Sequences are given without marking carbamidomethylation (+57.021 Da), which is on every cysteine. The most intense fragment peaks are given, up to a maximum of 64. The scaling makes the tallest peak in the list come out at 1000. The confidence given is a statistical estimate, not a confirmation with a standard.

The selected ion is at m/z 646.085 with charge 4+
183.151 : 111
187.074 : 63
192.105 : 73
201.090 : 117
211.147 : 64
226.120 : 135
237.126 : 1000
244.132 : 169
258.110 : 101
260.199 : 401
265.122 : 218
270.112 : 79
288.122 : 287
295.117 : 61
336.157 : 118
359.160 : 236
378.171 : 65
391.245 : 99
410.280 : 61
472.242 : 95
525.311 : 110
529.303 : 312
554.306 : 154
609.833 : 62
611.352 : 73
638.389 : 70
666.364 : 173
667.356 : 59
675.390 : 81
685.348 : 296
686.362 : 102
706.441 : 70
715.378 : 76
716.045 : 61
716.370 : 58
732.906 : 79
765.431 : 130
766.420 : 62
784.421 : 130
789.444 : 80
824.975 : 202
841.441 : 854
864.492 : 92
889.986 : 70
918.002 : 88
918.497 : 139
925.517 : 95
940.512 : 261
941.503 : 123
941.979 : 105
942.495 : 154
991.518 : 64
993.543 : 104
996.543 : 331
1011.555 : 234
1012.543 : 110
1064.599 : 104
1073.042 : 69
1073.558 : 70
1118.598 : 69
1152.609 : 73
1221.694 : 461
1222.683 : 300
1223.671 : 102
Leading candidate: TYTAYVDLEKDFAAEVVHPGDLK
How sure: very likely, 90%
Other contenders: n/a
Formula: C118H177N27O38; Monoisotopic mass: 2580.2748 Da; Intensity explained: 31%; Source protein: Tyrosine--tRNA ligase, cytoplasmic (YARS1, P54577); Location: 288-310; Precursor neutral mass: 2580.311 Da
Interpreted peaks: 237.126 = a2+, 260.199 = y2+, 529.303 = y5+, 265.122 = b2+, 666.364 = y6+, 765.431 = y7+, 336.157 = internal-YTA, 941.979 = y17++, 1064.599 = y10+, 993.543 = y9+, 864.492 = y8+, 270.112 = internal-PGD, 1118.598 = y11-NH3+, 1073.042 = y19++, 378.171 = internal-YVD, 991.518 = y18++

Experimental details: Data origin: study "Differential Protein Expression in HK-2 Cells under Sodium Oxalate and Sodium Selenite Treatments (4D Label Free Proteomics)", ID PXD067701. The sample was obtained from Homo sapiens. Recorded for this sample: strain: HK-2; material: cells. Protein digestion was performed with trypsin. Acquired on Q Exactive with HCD.